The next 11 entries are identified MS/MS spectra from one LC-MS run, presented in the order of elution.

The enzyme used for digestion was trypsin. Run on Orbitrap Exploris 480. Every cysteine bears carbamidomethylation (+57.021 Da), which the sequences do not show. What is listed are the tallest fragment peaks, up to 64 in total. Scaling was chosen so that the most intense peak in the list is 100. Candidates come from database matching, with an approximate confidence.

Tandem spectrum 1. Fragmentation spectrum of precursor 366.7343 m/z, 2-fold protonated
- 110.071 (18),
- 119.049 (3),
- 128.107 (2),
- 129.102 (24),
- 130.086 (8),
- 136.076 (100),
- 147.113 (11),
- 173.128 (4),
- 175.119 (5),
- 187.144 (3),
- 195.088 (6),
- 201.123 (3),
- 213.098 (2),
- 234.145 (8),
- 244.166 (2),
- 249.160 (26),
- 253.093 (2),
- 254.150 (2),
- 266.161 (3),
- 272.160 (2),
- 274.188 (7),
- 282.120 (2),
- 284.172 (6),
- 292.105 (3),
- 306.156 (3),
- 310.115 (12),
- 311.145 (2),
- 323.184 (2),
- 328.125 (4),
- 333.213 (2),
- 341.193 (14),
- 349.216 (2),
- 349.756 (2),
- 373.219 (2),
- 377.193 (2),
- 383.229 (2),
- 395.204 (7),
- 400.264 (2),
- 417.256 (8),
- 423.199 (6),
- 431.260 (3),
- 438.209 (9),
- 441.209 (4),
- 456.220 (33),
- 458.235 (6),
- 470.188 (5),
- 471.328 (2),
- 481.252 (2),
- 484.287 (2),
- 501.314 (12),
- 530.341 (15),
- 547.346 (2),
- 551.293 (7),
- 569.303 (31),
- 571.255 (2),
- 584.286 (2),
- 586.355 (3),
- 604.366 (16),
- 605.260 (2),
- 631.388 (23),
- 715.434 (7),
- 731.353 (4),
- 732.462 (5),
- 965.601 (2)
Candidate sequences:
- KGTLVSK, probability 0.90
Fragment assignments: 129.102 y1-H2O+; 130.086 y1-NH3+; 147.113 y1+; 234.145 y2+; 333.213 y3+; 383.229 b4-NH3+; 547.346 y5+; 586.355 b6+; 604.366 y6+; 732.462 parent+

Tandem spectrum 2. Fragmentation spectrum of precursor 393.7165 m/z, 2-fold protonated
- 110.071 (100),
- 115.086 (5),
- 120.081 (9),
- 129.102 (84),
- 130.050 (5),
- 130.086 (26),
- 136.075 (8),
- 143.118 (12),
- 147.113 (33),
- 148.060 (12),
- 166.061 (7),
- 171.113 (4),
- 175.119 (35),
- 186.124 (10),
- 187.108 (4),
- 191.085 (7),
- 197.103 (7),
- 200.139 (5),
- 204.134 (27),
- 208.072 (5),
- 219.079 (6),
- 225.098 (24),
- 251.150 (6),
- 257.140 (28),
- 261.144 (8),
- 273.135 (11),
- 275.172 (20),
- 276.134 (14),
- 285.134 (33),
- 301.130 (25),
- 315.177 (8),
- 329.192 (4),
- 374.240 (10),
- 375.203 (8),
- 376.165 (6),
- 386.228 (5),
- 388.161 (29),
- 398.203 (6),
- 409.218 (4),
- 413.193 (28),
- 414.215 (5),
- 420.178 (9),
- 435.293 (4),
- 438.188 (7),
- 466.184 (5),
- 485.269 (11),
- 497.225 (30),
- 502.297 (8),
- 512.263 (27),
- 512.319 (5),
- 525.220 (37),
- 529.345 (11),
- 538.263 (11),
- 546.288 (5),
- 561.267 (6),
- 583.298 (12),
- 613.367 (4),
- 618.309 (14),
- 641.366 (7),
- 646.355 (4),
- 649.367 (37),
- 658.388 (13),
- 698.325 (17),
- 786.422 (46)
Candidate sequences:
- HFQVAGK, probability 0.99
Fragment assignments: 110.071 imm(H); 120.081 imm(F); 129.102 y1-H2O+; 130.086 y1-NH3+; 143.118 int. VA-CO; 147.113 y1+; 171.113 int. VA; 186.124 y2-H2O+; 187.108 y2-NH3+; 204.134 y2+; 257.140 a2+; 275.172 y3+; 276.134 int. FQ; 285.134 b2+; 374.240 y4+; 375.203 int. FQV; 413.193 b3+; 485.269 y5-NH3+; 502.297 y5+; 512.263 b4+; 583.298 b5+; 649.367 y6+; 786.422 parent+

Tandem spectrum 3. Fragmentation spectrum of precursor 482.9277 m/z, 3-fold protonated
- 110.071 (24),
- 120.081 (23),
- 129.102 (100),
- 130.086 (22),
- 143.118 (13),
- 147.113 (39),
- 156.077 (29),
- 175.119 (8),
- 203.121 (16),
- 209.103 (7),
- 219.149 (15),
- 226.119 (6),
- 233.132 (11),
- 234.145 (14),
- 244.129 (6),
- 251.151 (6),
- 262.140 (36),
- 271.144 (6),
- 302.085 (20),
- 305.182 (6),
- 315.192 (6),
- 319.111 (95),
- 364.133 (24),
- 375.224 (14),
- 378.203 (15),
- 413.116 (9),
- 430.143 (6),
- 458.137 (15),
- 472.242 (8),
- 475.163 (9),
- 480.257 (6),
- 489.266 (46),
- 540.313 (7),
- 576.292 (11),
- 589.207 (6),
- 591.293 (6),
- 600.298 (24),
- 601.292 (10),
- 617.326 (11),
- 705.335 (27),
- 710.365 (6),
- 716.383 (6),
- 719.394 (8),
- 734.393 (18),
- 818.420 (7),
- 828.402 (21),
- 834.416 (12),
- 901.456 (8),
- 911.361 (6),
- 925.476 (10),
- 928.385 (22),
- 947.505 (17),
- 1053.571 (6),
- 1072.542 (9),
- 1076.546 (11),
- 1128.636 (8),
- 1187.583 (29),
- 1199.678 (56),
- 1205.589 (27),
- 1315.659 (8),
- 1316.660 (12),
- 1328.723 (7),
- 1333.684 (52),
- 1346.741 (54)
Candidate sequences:
- IKEEIDKEDLSK, probability 0.99
Fragment assignments: 129.102 y1-H2O+; 130.086 y1-NH3+; 147.113 y1+; 234.145 y2+; 591.293 y5+; 710.365 b6-H2O+; 719.394 y6+; 834.416 y7+; 947.505 y8+; 1076.546 y9+; 1187.583 y10-H2O+; 1205.589 y10+; 1316.660 y11-NH3+; 1333.684 y11+

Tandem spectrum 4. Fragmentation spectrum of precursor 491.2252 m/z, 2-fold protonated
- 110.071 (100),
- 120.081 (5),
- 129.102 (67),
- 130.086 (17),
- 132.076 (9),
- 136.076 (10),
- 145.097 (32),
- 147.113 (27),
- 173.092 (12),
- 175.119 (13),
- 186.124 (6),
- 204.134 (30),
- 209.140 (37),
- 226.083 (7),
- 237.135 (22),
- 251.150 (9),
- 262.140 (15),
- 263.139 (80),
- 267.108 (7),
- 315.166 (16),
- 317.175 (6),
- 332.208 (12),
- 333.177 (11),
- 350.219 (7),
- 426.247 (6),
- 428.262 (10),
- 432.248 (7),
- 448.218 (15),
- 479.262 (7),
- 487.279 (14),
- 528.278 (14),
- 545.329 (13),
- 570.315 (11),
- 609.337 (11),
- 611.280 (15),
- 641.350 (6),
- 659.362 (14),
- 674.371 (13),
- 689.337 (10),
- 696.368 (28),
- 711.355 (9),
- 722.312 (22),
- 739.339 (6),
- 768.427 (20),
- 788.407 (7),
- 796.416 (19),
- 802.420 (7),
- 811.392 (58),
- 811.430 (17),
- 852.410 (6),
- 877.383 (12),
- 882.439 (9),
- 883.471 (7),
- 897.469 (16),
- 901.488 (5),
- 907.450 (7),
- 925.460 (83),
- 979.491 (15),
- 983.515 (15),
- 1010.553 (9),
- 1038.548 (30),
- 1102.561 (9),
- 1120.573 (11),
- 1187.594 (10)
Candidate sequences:
- NQQYWDK, probability 0.90
Fragment assignments: 129.102 y1-H2O+; 130.086 y1-NH3+; 136.076 imm(Y); 147.113 y1+; 226.083 b2-NH3+; 262.140 y2+; 448.218 y3+; 611.280 y4+; 722.312 y5-NH3+; 739.339 y5+
Likely interfering peptide: HVLHTAHELVEGK [z=3] - 204.134 y2+; 237.135 b2+; 333.177 y3+; 350.219 b3+; 432.248 y4+; 487.279 b4+; 545.329 y5+; 659.362 b6+; 674.371 y6+; 796.416 b7+; 811.430 y7+; 925.460 b8+; 983.515 y9+; 1038.548 b9+; 1120.573 y10+

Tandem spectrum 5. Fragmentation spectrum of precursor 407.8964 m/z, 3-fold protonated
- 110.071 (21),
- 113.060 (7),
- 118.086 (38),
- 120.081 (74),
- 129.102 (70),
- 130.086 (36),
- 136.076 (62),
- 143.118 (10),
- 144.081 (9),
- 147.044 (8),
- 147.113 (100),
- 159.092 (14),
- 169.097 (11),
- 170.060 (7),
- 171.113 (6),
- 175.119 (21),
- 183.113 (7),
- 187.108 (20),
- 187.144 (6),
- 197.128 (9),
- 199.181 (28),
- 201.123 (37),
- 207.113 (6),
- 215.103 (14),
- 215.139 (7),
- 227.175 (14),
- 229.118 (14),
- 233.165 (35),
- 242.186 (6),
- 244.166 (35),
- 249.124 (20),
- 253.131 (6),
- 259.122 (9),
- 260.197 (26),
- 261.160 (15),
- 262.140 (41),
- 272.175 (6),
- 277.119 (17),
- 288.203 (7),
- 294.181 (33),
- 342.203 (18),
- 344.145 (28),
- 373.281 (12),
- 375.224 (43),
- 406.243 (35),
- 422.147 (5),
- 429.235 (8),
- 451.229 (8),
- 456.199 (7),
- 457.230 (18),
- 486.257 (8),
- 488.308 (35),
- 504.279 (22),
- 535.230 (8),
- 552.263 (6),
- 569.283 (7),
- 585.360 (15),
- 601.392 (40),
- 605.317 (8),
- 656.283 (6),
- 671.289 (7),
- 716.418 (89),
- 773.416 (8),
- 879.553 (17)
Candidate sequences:
- KIFDITELDK, probability 0.99
Fragment assignments: 120.081 imm(F); 129.102 y1-H2O+; 130.086 y1-NH3+; 147.113 y1+; 242.186 b2+; 262.140 y2+; 375.224 y3+; 486.257 y4-H2O+; 504.279 b4+; 605.317 y5+

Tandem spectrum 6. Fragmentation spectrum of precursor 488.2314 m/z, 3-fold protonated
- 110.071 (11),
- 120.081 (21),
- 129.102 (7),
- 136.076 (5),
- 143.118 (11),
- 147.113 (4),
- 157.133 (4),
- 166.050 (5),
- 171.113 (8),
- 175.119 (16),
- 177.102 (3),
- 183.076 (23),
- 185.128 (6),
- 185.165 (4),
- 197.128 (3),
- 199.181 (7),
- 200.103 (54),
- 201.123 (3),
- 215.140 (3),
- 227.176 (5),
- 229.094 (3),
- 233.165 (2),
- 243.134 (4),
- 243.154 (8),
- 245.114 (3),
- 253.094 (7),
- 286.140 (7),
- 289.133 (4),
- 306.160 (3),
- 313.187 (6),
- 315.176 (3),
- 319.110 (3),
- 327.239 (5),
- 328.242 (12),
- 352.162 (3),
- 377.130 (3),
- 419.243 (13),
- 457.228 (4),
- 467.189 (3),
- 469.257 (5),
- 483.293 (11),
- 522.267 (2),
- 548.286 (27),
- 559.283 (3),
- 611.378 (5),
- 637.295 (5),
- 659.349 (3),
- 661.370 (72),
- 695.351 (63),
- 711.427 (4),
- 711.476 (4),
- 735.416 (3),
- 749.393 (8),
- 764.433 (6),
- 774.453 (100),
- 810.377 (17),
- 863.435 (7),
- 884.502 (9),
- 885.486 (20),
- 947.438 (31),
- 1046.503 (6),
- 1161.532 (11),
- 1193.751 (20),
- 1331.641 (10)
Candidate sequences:
- MGIDVHDPEFFR, probability 0.99
Fragment assignments: 110.071 imm(H); 120.081 imm(F); 175.119 y1+; 286.140 int. GID; 352.162 int. DVH; 467.189 int. DVHD; 469.257 y3+; 695.351 y5+; 810.377 y6+; 947.438 y7+; 1046.503 y8+; 1161.532 y9+; 1331.641 y11+

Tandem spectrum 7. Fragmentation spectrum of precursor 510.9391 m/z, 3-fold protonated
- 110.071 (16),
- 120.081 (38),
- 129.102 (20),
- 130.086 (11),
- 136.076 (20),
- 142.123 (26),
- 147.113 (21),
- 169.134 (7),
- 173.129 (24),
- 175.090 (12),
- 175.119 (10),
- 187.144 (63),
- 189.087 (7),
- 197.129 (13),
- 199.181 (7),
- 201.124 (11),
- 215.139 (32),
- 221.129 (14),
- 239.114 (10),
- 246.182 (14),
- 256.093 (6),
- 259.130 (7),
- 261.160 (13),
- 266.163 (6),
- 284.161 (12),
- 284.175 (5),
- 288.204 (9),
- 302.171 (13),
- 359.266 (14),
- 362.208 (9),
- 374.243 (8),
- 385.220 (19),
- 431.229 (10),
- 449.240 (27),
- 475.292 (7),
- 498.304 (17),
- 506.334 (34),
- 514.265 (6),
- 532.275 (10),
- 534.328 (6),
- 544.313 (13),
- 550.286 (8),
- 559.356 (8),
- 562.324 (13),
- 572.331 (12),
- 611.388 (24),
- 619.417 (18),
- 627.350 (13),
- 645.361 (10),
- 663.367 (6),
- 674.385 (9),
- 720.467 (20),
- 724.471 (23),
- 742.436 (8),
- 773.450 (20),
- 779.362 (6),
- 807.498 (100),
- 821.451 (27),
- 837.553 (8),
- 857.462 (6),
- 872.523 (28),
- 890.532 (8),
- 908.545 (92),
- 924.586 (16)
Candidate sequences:
- MADTGMSIILITHK, probability 0.99
Fragment assignments: 110.071 imm(H); 129.102 y1-H2O+; 130.086 y1-NH3+; 147.113 y1+; 175.090 a2+; 266.163 y2-H2O+; 284.175 y2+; 385.220 y3+; 498.304 y4+; 611.388 y5+; 724.471 y6+; 837.553 y7+; 924.586 y8+

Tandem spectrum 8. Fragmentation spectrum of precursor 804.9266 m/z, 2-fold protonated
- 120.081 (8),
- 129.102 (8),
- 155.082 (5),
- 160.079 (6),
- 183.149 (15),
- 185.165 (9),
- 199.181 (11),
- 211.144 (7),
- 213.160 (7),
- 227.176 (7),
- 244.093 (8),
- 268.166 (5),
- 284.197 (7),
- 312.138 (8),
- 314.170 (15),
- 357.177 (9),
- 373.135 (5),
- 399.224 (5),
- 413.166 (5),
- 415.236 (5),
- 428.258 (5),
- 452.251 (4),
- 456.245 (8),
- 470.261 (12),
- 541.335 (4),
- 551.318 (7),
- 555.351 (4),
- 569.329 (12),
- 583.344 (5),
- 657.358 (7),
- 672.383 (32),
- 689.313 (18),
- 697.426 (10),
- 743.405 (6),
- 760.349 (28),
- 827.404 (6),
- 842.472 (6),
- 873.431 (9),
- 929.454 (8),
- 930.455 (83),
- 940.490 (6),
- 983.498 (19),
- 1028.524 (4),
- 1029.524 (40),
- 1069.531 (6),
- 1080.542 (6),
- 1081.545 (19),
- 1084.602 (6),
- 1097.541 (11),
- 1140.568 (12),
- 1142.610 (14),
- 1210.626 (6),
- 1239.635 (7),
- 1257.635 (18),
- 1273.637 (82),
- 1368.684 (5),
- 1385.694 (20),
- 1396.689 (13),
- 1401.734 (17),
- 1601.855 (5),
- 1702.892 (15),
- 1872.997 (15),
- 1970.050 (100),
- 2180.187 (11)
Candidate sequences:
- IVGELNPAFFNPYK, probability 0.90
Fragment assignments: 120.081 imm(F); 129.102 y1-H2O+; 185.165 a2+; 213.160 b2+; 399.224 b4+; 983.498 y8+; 1097.541 y9+; 1210.626 y10+; 1396.689 y12+

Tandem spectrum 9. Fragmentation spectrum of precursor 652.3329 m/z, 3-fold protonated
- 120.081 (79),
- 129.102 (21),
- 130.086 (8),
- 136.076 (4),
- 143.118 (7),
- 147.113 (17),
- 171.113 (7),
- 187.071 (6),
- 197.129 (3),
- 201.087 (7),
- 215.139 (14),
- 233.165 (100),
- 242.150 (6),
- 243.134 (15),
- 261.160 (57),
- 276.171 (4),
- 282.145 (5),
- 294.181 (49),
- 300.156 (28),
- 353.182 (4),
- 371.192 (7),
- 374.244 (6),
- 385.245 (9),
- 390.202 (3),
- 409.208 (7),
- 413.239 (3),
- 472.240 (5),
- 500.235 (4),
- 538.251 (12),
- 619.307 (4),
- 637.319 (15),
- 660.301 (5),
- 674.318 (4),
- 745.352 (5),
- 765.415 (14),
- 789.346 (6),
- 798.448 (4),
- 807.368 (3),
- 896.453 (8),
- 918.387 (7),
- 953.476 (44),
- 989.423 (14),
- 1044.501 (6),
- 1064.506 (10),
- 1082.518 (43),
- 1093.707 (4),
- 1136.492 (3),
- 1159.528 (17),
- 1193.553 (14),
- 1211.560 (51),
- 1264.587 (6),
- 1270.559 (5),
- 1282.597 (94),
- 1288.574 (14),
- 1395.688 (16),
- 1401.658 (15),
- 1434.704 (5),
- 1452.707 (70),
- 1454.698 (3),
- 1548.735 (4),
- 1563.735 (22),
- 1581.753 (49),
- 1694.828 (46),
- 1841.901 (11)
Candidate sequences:
- LFLEGLAEEGMKVEDFK, probability 0.99
Fragment assignments: 120.081 imm(F); 129.102 y1-H2O+; 130.086 y1-NH3+; 143.118 int. GL-CO; 147.113 y1+; 171.113 int. GL; 187.071 int. EG; 201.087 int. AE; 215.139 int. LE-CO; 233.165 a2+; 242.150 int. GLA; 243.134 int. LE; 261.160 b2+; 276.171 y2-H2O+; 282.145 int. LEG-H2O; 294.181 y2+; 300.156 int. LEG; 371.192 int. EGLA; 374.244 b3+; 390.202 int. FLE; 409.208 y3+; 413.239 int. LEGL; 472.240 int. KVED; 538.251 y4+; 619.307 y5-H2O+; 637.319 y5+; 765.415 y6+; 896.453 y7+; 953.476 y8+; 1064.506 y9-H2O+; 1082.518 y9+; 1193.553 y10-H2O+; 1211.560 y10+; 1264.587 y11-H2O+; 1282.597 y11+; 1395.688 y12+; 1434.704 y13-H2O+; 1452.707 y13+; 1563.735 y14-H2O+; 1581.753 y14+; 1694.828 y15+; 1841.901 y16+

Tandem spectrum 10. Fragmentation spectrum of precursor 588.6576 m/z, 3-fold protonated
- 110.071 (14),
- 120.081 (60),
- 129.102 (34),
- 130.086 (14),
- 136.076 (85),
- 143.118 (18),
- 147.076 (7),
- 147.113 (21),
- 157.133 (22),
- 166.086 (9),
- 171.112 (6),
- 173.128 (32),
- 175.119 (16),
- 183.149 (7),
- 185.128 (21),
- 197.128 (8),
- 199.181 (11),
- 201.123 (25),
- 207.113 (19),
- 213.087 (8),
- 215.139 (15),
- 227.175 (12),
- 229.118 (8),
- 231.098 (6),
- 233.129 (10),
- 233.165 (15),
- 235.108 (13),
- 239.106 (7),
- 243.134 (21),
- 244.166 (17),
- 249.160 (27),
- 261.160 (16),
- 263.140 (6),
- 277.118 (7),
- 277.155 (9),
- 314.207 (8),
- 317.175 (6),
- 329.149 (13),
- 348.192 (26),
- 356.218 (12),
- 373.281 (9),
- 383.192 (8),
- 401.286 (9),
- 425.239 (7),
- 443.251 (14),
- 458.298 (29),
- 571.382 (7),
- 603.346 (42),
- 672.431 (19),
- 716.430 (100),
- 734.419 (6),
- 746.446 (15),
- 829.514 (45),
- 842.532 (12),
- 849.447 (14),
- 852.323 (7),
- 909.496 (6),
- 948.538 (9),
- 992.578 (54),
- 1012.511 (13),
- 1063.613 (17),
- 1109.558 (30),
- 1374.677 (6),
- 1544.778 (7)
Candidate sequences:
- SIIELVPYDNQFVVK, probability 0.99
Fragment assignments: 120.081 imm(F); 129.102 y1-H2O+; 130.086 y1-NH3+; 136.076 imm(Y); 147.113 y1+; 173.128 y3++; 201.123 b2+; 314.207 b3+; 356.218 int. IIE; 425.239 b4-H2O+; 443.251 b4+; 603.346 y5-NH3+; 734.419 y6+; 849.447 y7+; 1012.511 y8+; 1109.558 y9+
Likely interfering peptide: LAYIISDILR [z=2] - 175.119 y1+; 185.128 b2+; 348.192 b3+; 401.286 y3+; 716.430 y6+; 829.514 y7+; 992.578 y8+; 1063.613 y9+

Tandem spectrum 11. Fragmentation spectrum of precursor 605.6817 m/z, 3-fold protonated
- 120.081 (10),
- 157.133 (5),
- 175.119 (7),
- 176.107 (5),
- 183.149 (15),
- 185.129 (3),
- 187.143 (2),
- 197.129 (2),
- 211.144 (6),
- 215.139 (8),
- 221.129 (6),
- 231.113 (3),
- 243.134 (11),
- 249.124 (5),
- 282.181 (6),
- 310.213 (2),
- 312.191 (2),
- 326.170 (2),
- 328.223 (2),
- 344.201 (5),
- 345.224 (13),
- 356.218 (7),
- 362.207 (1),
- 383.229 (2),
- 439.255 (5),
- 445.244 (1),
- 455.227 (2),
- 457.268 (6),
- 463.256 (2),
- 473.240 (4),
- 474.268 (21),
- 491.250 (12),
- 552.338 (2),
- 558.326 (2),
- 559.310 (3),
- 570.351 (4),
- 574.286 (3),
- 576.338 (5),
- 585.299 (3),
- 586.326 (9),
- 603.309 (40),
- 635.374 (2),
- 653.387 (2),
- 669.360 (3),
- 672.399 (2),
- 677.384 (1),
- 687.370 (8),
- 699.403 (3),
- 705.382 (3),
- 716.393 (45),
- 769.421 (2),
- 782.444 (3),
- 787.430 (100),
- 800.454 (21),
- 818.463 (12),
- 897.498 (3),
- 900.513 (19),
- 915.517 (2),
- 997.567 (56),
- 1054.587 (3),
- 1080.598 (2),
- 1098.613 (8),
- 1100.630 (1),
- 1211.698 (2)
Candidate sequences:
- FTIELITPIAIEEGLR, probability 0.99
Fragment assignments: 120.081 imm(F); 157.133 int. IA-CO; 175.119 y1+; 183.149 int. PI-CO; 185.129 int. IA; 187.143 int. TI-CO; 197.129 int. TI-H2O; 211.144 int. PI; 215.139 int. TI; 221.129 a2+; 231.113 b2-H2O+; 243.134 int. IE; 249.124 b2+; 282.181 int. PIA; 310.213 int. LIT-H2O; 312.191 int. ITP; 328.223 int. LIT; 345.224 y3+; 356.218 int. IEL; 362.207 b3+; 383.229 int. TPIA; 457.268 int. TIEL; 463.256 a4+; 473.240 b4-H2O+; 474.268 y4+; 491.250 b4+; 585.299 y5-H2O+; 586.326 b5-H2O+; 603.309 y5+; 699.403 b6-H2O+; 716.393 y6+; 769.421 y7-H2O+; 787.430 y7+; 800.454 b7-H2O+; 818.463 b7+; 900.513 y8+; 915.517 b8+; 997.567 y9+; 1080.598 y10-H2O+; 1098.613 y10+; 1211.698 y11+